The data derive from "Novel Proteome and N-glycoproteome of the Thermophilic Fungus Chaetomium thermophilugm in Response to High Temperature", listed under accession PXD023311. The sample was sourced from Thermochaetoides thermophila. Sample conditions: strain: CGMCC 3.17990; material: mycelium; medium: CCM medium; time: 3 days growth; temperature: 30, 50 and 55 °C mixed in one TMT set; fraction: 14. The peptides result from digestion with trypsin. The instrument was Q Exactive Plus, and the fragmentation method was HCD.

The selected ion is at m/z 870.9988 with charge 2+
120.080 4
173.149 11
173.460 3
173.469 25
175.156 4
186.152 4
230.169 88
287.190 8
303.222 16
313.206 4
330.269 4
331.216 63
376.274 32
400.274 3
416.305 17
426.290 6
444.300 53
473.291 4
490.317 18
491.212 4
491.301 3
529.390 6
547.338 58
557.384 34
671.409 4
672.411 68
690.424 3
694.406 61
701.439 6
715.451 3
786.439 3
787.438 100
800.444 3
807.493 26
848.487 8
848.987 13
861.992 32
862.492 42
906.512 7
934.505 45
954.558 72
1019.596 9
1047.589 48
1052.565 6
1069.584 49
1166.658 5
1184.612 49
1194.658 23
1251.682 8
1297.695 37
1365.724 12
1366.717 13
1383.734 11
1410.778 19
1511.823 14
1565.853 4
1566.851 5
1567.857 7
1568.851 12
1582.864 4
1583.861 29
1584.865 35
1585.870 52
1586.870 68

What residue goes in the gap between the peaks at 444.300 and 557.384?
Observed 113.084, residue mass 113.084, matched to leucine or isoleucine (L/I).

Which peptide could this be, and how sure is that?
(tmt)-TIIDDFLFGNK(tmt)
Confidence: 99%
Alternatives: none

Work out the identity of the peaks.
376.27 -> y1, 490.32 -> y2, 547.34 -> y3, 694.41 -> y4, 807.49 -> y5, 954.56 -> y6, 1069.58 -> y7, 1184.61 -> y8, 1297.70 -> y9, 1410.78 -> y10, 331.22 -> b1, 444.30 -> b2, 557.38 -> b3, 672.41 -> b4, 787.44 -> b5, 934.51 -> b6, 1047.59 -> b7, 1194.66 -> b8, 1251.68 -> b9, 1365.72 -> b10, 473.29 -> y2-NH3, 1052.57 -> y7-NH3, 426.29 -> b2-H2O, 303.22 -> a1, 416.31 -> a2, 529.39 -> a3, 906.51 -> a6, 1019.60 -> a7, 1166.66 -> a8, 861.99 -> parent-H2O²⁺, 862.49 -> parent-NH3²⁺, 491.21 -> int IDDF, 120.08 -> Imm-F, 230.17 -> tag ion, 1366.72 -> b10 M+1